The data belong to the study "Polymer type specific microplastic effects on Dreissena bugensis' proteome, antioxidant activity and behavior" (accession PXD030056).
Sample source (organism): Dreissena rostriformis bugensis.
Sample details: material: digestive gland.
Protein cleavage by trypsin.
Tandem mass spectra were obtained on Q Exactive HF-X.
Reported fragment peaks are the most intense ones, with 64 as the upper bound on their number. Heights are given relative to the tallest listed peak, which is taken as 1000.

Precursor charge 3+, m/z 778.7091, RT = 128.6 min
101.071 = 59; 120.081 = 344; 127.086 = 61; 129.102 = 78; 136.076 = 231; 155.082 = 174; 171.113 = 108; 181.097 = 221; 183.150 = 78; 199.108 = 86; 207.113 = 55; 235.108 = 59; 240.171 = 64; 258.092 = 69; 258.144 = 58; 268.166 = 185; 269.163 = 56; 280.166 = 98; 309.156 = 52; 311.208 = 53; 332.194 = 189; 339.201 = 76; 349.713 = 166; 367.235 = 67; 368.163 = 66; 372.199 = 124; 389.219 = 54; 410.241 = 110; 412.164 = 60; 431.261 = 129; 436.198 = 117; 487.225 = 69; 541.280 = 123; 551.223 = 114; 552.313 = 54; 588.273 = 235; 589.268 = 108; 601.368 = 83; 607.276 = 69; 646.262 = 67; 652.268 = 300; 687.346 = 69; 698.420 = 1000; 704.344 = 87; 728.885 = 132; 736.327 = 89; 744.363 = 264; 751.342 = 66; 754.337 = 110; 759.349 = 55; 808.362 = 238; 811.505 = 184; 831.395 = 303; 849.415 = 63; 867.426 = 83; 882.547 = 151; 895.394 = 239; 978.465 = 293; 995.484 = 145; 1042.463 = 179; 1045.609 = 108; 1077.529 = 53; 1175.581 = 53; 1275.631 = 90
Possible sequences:
* LGSEGYFIQPTVFSGVTDNM(ox)R, confident, 99%
Modifications: oxidation on M20 | Molecular formula: C103H156N26O34S | Intensity explained: 51% | Bond coverage: 13 of 20 | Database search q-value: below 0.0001 | From protein: Aldehyde dehydrogenase (DPMN_143499, A0A9D4GH85)
Fragment assignments: 436.198 -> y3 +NM(ox)R, 551.223 -> y4 +D, 652.268 -> y5 +T, 751.342 -> y6 +V, 808.362 -> y7 +G, 895.394 -> y8 +S, 1042.463 -> y9 +F, 171.113 -> b2 +LG, 258.144 -> b3 +S, 607.276 -> b6 +EGY, 754.337 -> b7 +F, 867.426 -> b8 +I, 995.484 -> b9 +Q, 372.199 -> y3-CH4SO, 487.225 -> y4-CH4SO, 588.273 -> y5-CH4SO, 687.346 -> y6-CH4SO, 744.363 -> y7-CH4SO, 831.395 -> y8-CH4SO, 1077.529 -> y10-CH4SO, 589.268 -> b6-H2O, 736.327 -> b7-H2O, 849.415 -> b8-H2O, 978.465 -> b9-NH3, 1175.581 -> b11-H2O, 1275.631 -> b12-NH3, 368.163 -> int GYF, 389.219 -> int FIQ, 101.071 -> imm(Q), 120.081 -> imm(F), 136.076 -> imm(Y)
Apparently also in the isolation window: GPIAAMYSSPGPC(cam)YALPGLVGQK, charge 3, m/z 778.72; its peaks: 155.082 -> b2, 268.166 -> b3, 332.194 -> y3, 339.201 -> b4, 410.241 -> b5, 431.261 -> y4, 541.280 -> b6, 601.368 -> y6, 698.420 -> y7, 704.344 -> b7, 811.505 -> y8, 882.547 -> y9, 1045.609 -> y10